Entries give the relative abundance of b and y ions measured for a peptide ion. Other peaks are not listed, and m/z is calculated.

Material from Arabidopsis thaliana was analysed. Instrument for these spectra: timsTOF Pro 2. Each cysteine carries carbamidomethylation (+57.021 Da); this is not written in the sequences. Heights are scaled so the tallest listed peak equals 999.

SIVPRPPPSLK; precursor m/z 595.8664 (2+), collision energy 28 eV
260.20	990	y2
553.35	745	b5
638.39	876	y6
650.40	964	b6
844.50	798	b8
891.54	719	y8
931.54	517	b9
990.61	596	y9
1044.62	999	b10

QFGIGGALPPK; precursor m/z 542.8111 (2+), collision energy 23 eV
341.22	999	y3
503.26	228	b5
525.34	348	y5
582.36	263	y6
639.38	519	y7
752.47	354	y8
809.49	457	y9
956.56	291	y10

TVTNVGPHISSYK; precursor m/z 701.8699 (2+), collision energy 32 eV
416.21	389	b4
484.24	999	y4
515.28	610	b5
831.44	366	y7
888.46	230	y8
919.50	416	b9
987.53	217	y9
1093.56	330	b11
1101.57	41	y10
1202.62	389	y11

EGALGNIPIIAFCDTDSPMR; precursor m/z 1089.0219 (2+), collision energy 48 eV
490.24	999	y4
542.26	950	b6
978.56	930	b10
981.38	783	y8
1199.48	421	y10
1522.70	979	y13

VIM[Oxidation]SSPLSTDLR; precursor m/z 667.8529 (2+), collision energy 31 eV
288.20	999	y2
360.20	553	b3
403.23	363	y3
534.26	871	b5
591.31	363	y5
801.45	882	y7
831.43	190	b8
888.48	447	y8
975.51	619	y9
1122.55	368	y10
1160.59	112	b11

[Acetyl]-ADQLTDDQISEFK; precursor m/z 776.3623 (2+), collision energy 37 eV
357.14	491	b3
423.22	698	y3
470.22	856	b4
510.26	999	y4
571.27	460	b5
623.34	738	y5
751.40	380	y6
981.45	563	y8
1082.50	785	y9
1195.58	516	y10

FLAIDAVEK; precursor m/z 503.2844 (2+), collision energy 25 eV
261.16	343	b2
276.16	418	y2
446.26	557	y4
561.29	696	y5
674.37	567	y6
745.41	999	y7
858.49	517	y8